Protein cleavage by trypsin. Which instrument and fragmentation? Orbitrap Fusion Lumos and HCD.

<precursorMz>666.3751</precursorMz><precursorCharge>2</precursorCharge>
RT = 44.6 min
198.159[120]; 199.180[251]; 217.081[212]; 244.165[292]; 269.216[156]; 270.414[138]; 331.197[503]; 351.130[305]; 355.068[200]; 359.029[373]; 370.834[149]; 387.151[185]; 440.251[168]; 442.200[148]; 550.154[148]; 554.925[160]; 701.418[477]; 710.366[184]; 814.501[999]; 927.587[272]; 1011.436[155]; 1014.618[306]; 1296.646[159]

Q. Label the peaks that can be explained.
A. 244.165 (y_2 +PK), 331.197 (y_3 +S), 701.418 (y_7), 814.501 (y_8 +L), 927.587 (y_9 +I), 1014.618 (y_10 +S), 217.081 (b_2 +ES), 387.151 (b_4-H2O)

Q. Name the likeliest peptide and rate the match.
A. ESTSILSGLISPK
Conf.: confident